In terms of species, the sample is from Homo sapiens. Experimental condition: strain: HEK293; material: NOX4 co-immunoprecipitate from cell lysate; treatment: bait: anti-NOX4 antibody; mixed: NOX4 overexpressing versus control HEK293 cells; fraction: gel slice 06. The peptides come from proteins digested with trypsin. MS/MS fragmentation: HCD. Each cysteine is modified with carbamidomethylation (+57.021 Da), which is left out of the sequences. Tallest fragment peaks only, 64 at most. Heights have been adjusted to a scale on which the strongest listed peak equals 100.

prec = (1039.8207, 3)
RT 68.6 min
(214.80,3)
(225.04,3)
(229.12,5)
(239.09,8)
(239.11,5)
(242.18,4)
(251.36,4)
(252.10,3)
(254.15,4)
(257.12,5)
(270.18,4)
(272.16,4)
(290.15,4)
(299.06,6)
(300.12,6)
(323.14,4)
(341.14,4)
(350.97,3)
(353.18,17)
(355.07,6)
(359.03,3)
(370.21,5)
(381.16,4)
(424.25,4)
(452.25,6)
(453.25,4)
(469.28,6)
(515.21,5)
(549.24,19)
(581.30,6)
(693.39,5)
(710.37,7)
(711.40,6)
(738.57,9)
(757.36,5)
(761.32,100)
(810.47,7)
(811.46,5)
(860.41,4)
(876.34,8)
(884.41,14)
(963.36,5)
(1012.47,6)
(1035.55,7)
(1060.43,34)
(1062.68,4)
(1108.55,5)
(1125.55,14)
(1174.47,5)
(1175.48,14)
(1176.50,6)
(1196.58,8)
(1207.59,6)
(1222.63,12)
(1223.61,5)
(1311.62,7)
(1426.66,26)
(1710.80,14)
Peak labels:
  290.15 y2
  549.24 y4
  761.32 y6
  381.16 y6^2
  876.34 y7
  1060.43 y9
  1174.47 y10
  257.12 b2
  370.21 b3
  469.28 b4
  711.40 b6
  810.47 b7
  239.11 b2-H2O
  353.18 b3-NH3
  452.25 b4-NH3
  581.30 b5-NH3
  693.39 b6-H2O
  229.12 int. VE
  300.12 int. PSD
  1175.48 y10 isotope
Suggested sequence: QQLVELVAEQADLEQTFNPSDPDCVDR as its M+1 isotope
Est. probability: 90%
Molecular formula: C131H206N36O50S | Intensity explained: 52% | Cleavages seen: 11 of 26 | Precursor neutral mass: 3116.440 Da (M+1 peak) | Stretches of unproven order: E5-L6, A8-F17, P19-S20, P22-D23, C24-V25, D26-R27